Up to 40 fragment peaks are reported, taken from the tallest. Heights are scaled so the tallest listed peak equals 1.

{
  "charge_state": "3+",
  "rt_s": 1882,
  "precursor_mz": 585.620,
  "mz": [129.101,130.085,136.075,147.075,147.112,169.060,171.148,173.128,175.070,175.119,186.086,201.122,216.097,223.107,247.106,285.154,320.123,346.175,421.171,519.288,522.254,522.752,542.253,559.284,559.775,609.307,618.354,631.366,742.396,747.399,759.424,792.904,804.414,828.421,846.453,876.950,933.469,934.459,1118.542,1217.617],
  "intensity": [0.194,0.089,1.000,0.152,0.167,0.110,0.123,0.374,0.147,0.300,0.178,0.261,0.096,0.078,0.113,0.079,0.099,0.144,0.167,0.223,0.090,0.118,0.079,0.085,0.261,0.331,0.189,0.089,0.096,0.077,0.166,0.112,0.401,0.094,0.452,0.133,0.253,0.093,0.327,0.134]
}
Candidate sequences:
1) SSYTVVGQEGEVSKER 0.99
Theoretical neutral mass: 1753.8483 Da; Share of listed intensity explained: 67%; Cleavages seen: 9 of 15; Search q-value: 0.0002; Taxon: Nitrospira moscoviensis; Neutral mass: 1753.838 Da; Order taken from the database: Y3-V5, G7-Q8, S13-E15
Fragment assignments: immonium Y (136.075), a2 (147.075), TV-28 internal (173.128), b2 (175.070), y1 (175.119), GQ internal (186.086), TV internal (201.122), VGQ internal (285.154), b3-18 (320.123), b4-18 (421.171), y4 (519.288), y9-18(2+) (522.254), y9-17(2+) (522.752), y10(2+) (559.775), y11(2+) (609.307), y5 (618.354), y6 (747.399), y7 (804.414), y8 (933.469), y10 (1118.542), y11 (1217.617)

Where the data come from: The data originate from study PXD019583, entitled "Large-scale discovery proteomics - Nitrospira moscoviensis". Sample species: Nitrospira moscoviensis. Recorded for this sample: run type: fraction series; strain: M-1; genome: NZ_CP011801.1; material: cells; medium: NOB mineral salts medium with nitrite; setting: membrane bioreactor, steady state; extract: soluble protein fraction, high pH reversed-phase fractionated; fraction: high pH fraction 2. Proteolysis: trypsin. Acquisition was done on Q Exactive.